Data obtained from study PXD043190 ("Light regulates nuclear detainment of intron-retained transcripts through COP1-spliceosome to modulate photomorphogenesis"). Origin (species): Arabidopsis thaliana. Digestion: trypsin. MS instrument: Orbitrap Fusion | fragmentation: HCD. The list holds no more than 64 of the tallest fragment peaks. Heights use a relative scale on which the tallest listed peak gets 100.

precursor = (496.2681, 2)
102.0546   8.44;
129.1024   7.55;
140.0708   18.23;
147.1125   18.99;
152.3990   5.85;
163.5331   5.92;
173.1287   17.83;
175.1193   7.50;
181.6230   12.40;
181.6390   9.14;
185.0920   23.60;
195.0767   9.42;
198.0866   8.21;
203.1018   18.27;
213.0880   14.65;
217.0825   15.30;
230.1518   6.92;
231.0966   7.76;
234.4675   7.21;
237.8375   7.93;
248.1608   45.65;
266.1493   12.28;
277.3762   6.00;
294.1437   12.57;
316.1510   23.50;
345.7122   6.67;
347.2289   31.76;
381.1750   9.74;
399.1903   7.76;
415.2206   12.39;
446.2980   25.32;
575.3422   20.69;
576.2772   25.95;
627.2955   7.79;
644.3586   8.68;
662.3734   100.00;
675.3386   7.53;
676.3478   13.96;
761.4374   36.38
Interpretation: ETVSEVVTK
Conf.: high
Modifications: none
Molecular formula: C42H74N10O17
Monoisotopic mass: 990.5233 Da
Mass error: -1.7 ppm
Explained intensity: 65%
Cleavages seen: 7 of 8
Precursor neutral mass: 990.522 Da
Residues whose order the peaks leave open: E1-T2
Peak labels:
102.0546   8.44 [a1];
129.1024   7.55 [y1-H2O];
140.0708   18.23 [unassigned];
147.1125   18.99 [y1];
152.3990   5.85 [unassigned];
163.5331   5.92 [unassigned];
173.1287   17.83 [unassigned];
175.1193   7.50 [unassigned];
181.6230   12.40 [unassigned];
181.6390   9.14 [unassigned];
185.0920   23.60 [unassigned];
195.0767   9.42 [unassigned];
198.0866   8.21 [unassigned];
203.1018   18.27 [a2];
213.0880   14.65 [b2-H2O];
217.0825   15.30 [internal SE];
230.1518   6.92 [y2-H2O];
231.0966   7.76 [b2];
234.4675   7.21 [unassigned];
237.8375   7.93 [unassigned];
248.1608   45.65 [y2];
266.1493   12.28 [unassigned];
277.3762   6.00 [unassigned];
294.1437   12.57 [unassigned];
316.1510   23.50 [internal VSE];
345.7122   6.67 [unassigned];
347.2289   31.76 [y3];
381.1750   9.74 [unassigned];
399.1903   7.76 [b4-H2O];
415.2206   12.39 [internal VSEV];
446.2980   25.32 [y4];
575.3422   20.69 [y5];
576.2772   25.95 [unassigned];
627.2955   7.79 [b6-H2O];
644.3586   8.68 [y6-H2O];
662.3734   100.00 [y6];
675.3386   7.53 [unassigned];
676.3478   13.96 [unassigned];
761.4374   36.38 [y7]